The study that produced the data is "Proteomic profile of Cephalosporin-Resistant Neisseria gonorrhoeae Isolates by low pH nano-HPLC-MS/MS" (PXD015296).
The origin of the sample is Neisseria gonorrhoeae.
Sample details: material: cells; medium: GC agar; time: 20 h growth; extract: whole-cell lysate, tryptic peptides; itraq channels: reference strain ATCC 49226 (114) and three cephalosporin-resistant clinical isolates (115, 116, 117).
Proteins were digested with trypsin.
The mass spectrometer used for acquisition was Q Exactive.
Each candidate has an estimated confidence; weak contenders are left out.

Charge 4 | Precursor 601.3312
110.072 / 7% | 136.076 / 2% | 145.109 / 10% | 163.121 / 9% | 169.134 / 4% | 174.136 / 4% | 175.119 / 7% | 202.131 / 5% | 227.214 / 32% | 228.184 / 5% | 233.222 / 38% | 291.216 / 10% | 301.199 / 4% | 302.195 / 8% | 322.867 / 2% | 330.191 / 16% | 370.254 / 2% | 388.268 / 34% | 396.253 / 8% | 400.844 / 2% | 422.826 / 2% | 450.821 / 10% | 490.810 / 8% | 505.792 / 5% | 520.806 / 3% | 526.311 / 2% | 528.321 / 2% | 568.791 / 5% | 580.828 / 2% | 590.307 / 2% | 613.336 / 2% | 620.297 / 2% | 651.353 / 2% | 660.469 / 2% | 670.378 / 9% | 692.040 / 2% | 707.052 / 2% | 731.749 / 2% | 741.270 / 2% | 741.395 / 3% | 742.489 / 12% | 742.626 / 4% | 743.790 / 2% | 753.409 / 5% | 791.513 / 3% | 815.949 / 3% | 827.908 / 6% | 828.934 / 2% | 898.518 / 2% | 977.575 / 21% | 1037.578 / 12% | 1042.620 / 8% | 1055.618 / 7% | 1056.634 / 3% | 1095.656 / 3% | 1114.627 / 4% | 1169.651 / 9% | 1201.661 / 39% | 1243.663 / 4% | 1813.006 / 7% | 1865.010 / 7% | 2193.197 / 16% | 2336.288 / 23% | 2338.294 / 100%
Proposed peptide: (itraq4)-GQPVM(ox)VK(itraq4)DEHGEMK(itraq4)PK(itraq4)
Estimated probability: 99%
Mods: an iTRAQ 4-plex tag on the N-terminus, oxidation on M5, an iTRAQ 4-plex tag on K7, an iTRAQ 4-plex tag on K14 and an iTRAQ 4-plex tag on K16
Molecular formula: C93[13C]12H176N26[15N]4O29S2
Calculated monoisotopic mass: 2401.2945 Da
Error: +0.5 ppm
Explained intensity: 33%
Bond coverage: 11 of 15
Observed mass: 2401.296 Da
Order taken from the database: P3-V4, M5-V6, K7-D8, G11-E12
Ion assignments: 110.07 imm H; 145.11 intact tag; 174.14 a1; 202.13 b1; 291.22 y1; 302.20 a2; 330.19 b2; 388.27 y2; 396.25 y4^2; 526.31 b4; 590.31 int GEMK(itraq4); 613.34 y8-H2O^2; 660.47 y3; 791.51 y4; 815.95 y10^2; 977.58 y6; 1114.63 y7; 1201.66 parent^2; 1243.66 y8; 1813.01 y12-CH4SO